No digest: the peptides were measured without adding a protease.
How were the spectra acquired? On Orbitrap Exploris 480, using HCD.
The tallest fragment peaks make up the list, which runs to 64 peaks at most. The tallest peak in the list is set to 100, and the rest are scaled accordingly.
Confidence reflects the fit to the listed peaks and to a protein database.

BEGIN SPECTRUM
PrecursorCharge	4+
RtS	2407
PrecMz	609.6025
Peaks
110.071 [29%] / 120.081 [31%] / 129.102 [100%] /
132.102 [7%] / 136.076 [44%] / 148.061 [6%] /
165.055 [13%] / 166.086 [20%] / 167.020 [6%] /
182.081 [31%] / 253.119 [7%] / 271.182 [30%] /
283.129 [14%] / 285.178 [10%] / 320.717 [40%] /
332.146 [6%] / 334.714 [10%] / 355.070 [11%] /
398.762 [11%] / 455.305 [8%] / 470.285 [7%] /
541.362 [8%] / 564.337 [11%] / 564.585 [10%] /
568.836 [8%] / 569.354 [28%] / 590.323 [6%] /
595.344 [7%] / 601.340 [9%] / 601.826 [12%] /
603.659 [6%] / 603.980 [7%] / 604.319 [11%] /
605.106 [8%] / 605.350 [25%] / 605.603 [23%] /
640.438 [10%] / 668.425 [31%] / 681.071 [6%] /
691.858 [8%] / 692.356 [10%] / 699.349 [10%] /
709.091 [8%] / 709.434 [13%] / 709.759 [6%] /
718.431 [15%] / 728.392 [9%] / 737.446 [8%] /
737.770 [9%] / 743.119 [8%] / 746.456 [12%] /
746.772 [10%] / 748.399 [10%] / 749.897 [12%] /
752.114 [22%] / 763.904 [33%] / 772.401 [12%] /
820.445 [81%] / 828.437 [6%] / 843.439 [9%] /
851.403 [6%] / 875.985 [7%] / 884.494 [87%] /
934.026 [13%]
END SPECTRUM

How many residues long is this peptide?
A total of 21 residues.

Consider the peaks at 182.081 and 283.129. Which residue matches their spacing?
The gap is 101.048, which matches threonine (T), residue mass 101.048.

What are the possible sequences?
1. KRGQVVKIIRPSETAGRYITY (secure)

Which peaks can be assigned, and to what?
ion	m/z
imm(Y)	136.076
y1	182.081
y2	283.129
b5++	285.178
b6++	334.714
b7++	398.762
b8++	455.305
b4	470.285
a5	541.362
b5	569.354
parent-H2O++++	605.106
parent-NH3++++	605.350
parent-NH3++++ M+1	605.603
b6	668.425
b19+++	718.431
b13++	746.456
b20+++	752.114
y13++	763.904
y6	772.401
y14++	820.445
y7	843.439
y15-NH3++	875.985
y15++	884.494
y16++	934.026

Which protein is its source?
DNA-directed RNA polymerases I, II, and III subunit RPABC1 (POLR2E, P19388, Homo sapiens), residues 186 to 206.

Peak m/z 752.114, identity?
Peak m/z 752.114 -> b20+++: the first 20 residues (KRGQVVKIIRPSETAGRYIT), charge 3+.

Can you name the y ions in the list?
y1, y2, y6, y7, y13, y14, y15 and y16.